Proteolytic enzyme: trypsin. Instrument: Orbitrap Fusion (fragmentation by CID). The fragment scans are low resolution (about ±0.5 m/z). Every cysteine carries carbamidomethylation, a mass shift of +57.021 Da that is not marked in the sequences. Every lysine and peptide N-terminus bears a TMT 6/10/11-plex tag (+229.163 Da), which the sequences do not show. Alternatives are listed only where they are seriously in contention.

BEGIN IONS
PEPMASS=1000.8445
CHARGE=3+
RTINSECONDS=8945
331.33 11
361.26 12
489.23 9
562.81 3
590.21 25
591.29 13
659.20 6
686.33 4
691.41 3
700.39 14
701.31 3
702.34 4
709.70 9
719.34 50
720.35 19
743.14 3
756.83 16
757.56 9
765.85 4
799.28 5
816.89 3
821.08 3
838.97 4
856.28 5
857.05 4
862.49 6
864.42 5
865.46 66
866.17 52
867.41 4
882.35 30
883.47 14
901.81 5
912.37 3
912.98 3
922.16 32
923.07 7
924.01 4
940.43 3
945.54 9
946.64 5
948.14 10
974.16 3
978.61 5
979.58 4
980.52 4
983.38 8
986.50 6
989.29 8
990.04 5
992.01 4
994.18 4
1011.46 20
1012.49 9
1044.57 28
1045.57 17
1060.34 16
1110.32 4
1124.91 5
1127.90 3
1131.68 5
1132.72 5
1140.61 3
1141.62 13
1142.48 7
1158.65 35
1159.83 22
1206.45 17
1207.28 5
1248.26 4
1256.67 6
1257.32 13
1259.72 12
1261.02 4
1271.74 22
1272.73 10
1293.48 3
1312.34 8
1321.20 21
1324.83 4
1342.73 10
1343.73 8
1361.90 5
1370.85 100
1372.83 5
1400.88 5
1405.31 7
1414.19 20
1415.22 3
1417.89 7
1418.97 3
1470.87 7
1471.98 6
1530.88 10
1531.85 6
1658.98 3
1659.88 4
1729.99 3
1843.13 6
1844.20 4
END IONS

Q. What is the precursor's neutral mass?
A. In daltons, 2999.512, from (m/z − 1.00728) × 3.

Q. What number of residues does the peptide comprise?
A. Residues: 24.

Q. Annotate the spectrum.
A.
mz,ion
361.26,y(3) +VSR
489.23,y(4) +Q
590.21,y(5) +T
882.35,y(7) +YE
1011.46,y(8) +E
1158.65,y(9) +F
1271.74,y(10) +L
1342.73,y(11) +A
1470.87,y(12) +Q
331.33,b(1) +T
945.54,b(6)
1044.57,b(7) +V
1131.68,b(8) +S
1259.72,b(9) +Q
1417.89,b(11) +GT
1530.88,b(12) +L
765.85,b(12)^2+
1658.98,b(13) +Q
1729.99,b(14) +A
865.46,b(14)^2+
1843.13,b(15) +L
922.16,b(15)^2+
1060.34,b(17)^2+ +FE
1206.45,b(19)^2+ +YE
1256.67,b(20)^2+ +T
1414.19,b(23)^2+ +QVS
864.42,y(7)-18
756.83,b(12)-18^2+
719.34,y(6) or b(4)
1141.62,y(20)^2+ or b(18)^2+
883.47,y(7) 13C
946.64,b(6) 13C
1012.49,y(8) 13C
1045.57,b(7) 13C
1159.83,y(9) 13C
1272.73,y(10) 13C
1343.73,y(11) 13C
1418.97,b(11) 13C
1471.98,y(12) 13C
1531.85,b(12) 13C
1659.88,b(13) 13C
1844.20,b(15) 13C

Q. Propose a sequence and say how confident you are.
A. TPYQPEVSQGTLQALFEYETQVSR
Confidence in the match: confident

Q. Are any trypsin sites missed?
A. The peptide contains none.

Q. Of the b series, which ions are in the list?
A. b1, b6, b7, b8, b9, b11, b12, b13, b14, b15, b17, b19, b20 and b23.

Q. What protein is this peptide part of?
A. glycine dehydrogenase (aminomethyl-transferring) (PAPYR_3126, A0ABQ8UMW0), residues 128 to 151; the same sequence is also encoded elsewhere (other genes: 1).